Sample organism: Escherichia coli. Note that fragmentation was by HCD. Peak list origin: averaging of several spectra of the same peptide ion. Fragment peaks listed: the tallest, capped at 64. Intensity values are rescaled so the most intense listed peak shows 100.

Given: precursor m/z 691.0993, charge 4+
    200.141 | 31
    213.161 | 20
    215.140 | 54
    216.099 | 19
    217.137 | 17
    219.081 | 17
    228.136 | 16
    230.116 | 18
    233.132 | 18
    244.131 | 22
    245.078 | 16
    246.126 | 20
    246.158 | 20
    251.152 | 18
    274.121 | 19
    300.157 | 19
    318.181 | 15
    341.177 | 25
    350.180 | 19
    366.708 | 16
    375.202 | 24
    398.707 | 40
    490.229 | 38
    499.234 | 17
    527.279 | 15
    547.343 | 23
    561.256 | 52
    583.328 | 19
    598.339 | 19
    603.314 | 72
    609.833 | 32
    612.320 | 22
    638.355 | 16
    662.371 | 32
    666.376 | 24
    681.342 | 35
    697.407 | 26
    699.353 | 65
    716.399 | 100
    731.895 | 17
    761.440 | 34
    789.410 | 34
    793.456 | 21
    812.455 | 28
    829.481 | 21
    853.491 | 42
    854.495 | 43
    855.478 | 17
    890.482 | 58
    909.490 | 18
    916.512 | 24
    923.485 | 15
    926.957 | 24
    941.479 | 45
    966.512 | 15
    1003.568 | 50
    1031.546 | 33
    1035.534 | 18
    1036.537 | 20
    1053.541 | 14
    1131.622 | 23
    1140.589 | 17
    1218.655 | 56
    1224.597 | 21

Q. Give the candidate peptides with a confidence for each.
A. M(ox)ITHISPLGSMDMLSQLEVDMLKR, probability 0.99

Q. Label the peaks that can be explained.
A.
mz,ion
699.353,b6
890.482,y7
1218.655,y10
215.140,IT internal
1003.568,y8
398.707,b7 2+
681.342,b6-H2O
761.440,y6
789.410,y13 2+
609.833,y10 2+
662.371,y5
200.141,y3-NH3 2+
341.177,b6-H2O 2+
926.957,y16 2+
666.376,y11 2+
547.343,y4
1131.622,y9
612.320,b5
1036.537,b10-H2O 13C
216.099,SQ internal
350.180,b6 2+
909.490,b8
233.132,a2
251.152,HI internal
1035.534,b10-H2O
219.081,SM internal
731.895,y12 2+
499.234,b4
966.512,b9
527.279,b10 2+
1053.541,b10

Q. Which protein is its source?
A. Pyrimidine/purine nucleotide 5'-monophosphate nucleosidase (ppnN, P0ADR8), residues 1 to 24.

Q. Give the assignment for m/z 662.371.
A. m/z 662.371 = y5; the last 5 residues (DMLKR), charge 1+.